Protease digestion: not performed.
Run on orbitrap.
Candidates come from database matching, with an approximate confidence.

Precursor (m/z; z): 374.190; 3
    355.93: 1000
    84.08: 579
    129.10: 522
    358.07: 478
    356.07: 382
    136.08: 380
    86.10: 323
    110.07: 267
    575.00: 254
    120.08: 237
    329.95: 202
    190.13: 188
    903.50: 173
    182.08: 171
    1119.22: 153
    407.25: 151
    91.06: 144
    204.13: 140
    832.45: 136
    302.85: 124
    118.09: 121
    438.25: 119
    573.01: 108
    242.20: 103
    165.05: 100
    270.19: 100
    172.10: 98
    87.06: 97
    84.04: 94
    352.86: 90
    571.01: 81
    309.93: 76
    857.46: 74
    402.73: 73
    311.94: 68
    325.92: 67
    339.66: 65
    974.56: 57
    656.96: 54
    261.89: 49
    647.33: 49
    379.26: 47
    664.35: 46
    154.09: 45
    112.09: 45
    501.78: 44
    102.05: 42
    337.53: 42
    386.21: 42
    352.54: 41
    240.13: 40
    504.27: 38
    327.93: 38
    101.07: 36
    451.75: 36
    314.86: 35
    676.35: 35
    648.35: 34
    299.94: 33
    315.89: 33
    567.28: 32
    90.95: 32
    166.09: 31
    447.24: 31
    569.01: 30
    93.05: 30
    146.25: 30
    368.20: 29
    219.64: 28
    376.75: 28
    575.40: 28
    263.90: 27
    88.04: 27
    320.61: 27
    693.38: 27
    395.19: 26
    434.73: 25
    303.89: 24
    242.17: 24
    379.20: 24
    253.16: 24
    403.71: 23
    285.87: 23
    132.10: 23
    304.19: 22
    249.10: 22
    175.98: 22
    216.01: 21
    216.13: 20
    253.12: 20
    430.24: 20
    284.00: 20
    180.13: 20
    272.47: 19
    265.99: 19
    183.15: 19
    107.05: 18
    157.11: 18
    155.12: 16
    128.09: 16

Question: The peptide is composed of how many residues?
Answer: Its length is 9 residues.

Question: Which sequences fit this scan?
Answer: RIHM[Oxidation]GEKAY (high, 90%)

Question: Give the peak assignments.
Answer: 84.04 -> E-H2O immonium; 84.08 -> K-NH3 immonium; 86.10 -> L/I immonium; 102.05 -> E immonium; 110.07 -> H immonium; 112.09 -> R-NH3 immonium; 136.08 -> Y immonium; 182.08 -> y1+; 204.13 -> b3++; 242.20 -> a2+; 253.12 -> y2+; 253.16 -> b2-NH3+; 270.19 -> b2+; 352.86 -> prec-CH4SO+++; 379.26 -> a3+; 407.25 -> b3+; 434.73 -> b7++; 567.28 -> y5+; 676.35 -> b6-CH4SO+

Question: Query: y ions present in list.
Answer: y1, y2 and y5.